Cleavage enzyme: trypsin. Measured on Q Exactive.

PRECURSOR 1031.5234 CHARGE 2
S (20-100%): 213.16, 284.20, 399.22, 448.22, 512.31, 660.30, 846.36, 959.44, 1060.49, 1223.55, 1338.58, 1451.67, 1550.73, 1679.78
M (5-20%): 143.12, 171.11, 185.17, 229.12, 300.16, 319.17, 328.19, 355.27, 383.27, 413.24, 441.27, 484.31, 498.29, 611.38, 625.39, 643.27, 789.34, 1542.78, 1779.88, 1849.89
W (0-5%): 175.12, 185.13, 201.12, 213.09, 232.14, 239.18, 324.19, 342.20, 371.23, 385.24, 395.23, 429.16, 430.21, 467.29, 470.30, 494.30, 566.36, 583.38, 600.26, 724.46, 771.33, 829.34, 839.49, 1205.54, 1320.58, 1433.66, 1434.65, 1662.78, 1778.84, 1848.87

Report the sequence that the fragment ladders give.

Converting the precursor at m/z 1031.5234 (2+) to neutral mass gives 2061.032 Da.

The y ladder begins at 19.018 (water plus a proton) and is read from the C-terminus:
y1 175.12: +156.10 = R
y2 232.14: +57.02 = G
y3 319.17: +87.03 = S
y4 448.22: +129.05 = E
y6 660.30: +212.08 = perhaps D + P (order unknown)
y7 789.34: +129.04 = E
y8 846.36: +57.02 = G
y9 959.44: +113.08 = L/I
y10 1060.49: +101.05 = T
y11 1223.55: +163.06 = Y
y12 1338.58: +115.03 = D
y13 1451.67: +113.09 = L/I
y14 1550.73: +99.06 = V
y15 1679.78: +129.05 = E
y16 1778.84: +99.06 = V
y17 1849.89: +71.05 = A
Step from the final y ion to the whole peptide (MH+): 212.15 = perhaps L/I + V (order unknown)

b series, read from the N-terminus, beginning at a proton (1.007):
b2 213.16: +212.15 = perhaps L/I + V (order unknown)
b3 284.20: +71.04 = A
b4 383.27: +99.07 = V
b5 512.31: +129.04 = E
b6 611.38: +99.07 = V
b7 724.46: +113.08 = L/I
b8 839.49: +115.03 = D

Sequence with mass gaps: <212.15>AVEVLDYTLGE<212.08>ESGR. Each L may be isoleucine.

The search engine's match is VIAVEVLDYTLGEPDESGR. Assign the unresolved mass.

Gap 212.15 -> VI (212.152)
Gap 212.08 -> PD (212.080)
Calculated mass 2061.027 Da; observed 2061.032 Da.

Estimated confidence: almost certain, 99%
Labelled peaks: 175.12 = y1 +R, 232.14 = y2 +G, 319.17 = y3 +S, 448.22 = y4 +E, 660.30 = y6 +PD, 789.34 = y7 +E, 846.36 = y8 +G, 959.44 = y9 +L, 1060.49 = y10 +T, 1223.55 = y11 +Y, 1338.58 = y12 +D, 1451.67 = y13 +L, 1550.73 = y14 +V, 1679.78 = y15 +E, 1778.84 = y16 +V, 1849.89 = y17 +A, 213.16 = b2 +VI, 284.20 = b3 +A, 383.27 = b4 +V, 512.31 = b5 +E, 611.38 = b6 +V, 724.46 = b7 +L, 839.49 = b8 +D, 430.21 = y4-H2O, 643.27 = y6-NH3, 771.33 = y7-H2O, 829.34 = y8-NH3, 1205.54 = y11-H2O, 1320.58 = y12-H2O, 1433.66 = y13-H2O, 1434.65 = y13-NH3, 494.30 = b5-H2O, 185.17 = a2, 355.27 = a4, 484.31 = a5, 583.38 = a6, 143.12 = internal AV-CO, 171.11 = internal AV, 185.13 = internal IA, 201.12 = internal VE-CO, 213.09 = internal PD, 229.12 = internal VE, 300.16 = internal AVE, 324.19 = internal EVL-H2O, 328.19 = internal VEV, 342.20 = internal EVL, 399.22 = internal AVEV, 413.24 = internal IAVE, 429.16 = internal PDES, 441.27 = internal VEVL